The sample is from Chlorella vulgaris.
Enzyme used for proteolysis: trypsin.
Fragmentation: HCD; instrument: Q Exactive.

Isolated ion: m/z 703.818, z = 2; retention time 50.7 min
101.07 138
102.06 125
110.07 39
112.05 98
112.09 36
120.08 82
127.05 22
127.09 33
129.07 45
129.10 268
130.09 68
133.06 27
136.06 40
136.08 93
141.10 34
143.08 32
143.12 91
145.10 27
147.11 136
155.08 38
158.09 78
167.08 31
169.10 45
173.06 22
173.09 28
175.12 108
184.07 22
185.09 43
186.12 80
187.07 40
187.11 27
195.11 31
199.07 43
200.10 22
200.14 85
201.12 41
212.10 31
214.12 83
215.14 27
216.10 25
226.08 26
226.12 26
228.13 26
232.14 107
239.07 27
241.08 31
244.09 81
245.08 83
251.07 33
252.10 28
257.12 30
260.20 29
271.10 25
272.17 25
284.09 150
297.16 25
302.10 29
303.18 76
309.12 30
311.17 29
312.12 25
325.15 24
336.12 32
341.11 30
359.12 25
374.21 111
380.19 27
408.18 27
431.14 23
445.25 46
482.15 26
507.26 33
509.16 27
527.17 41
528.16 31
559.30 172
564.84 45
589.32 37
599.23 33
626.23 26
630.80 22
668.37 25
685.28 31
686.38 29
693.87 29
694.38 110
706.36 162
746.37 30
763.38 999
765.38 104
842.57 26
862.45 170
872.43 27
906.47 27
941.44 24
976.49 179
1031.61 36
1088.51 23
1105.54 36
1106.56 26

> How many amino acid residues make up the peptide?
A total of 14 residues.

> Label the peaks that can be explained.
int AG-CO at 101.07, a1 at 102.06, Imm-R-NH3 at 112.09, Imm-F at 120.08, int AG at 129.07, int AA at 143.08, y1-NH3 at 158.09, int GD at 173.06, y1 at 175.12, int NV-CO at 186.12, b2 at 187.07, int AAG at 200.10, int NV at 214.12, int EN-CO at 216.10, int EN-H2O at 226.08, y2 at 232.14, int EN at 244.09, int DE at 245.08, int NAA at 257.12, b3-H2O at 284.09, b3 at 302.10, y3 at 303.18, int DEN-H2O at 341.11, int DEN at 359.12, y4 at 374.21, b4 at 431.14, y5 at 445.25, b5-H2O at 527.17, b5-NH3 at 528.16, y6 at 559.30, b6-H2O at 626.23, y7 at 706.36, y8-NH3 at 746.37, y8 at 763.38, y9 at 862.45, y10 at 976.49, y11-NH3 at 1088.51, y11 at 1105.54

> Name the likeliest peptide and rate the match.
EGDENVGFNAAAGR
Probability: 0.99

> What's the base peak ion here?
m/z 763.38 is identified as y8, representing the last 8 residues (GFNAAAGR), charge 1+.

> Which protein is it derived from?
Uncharacterized protein (D9Q98_008785, A0A9D4TIM8), residues 502 to 515.

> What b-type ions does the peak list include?
b2, b3 and b4.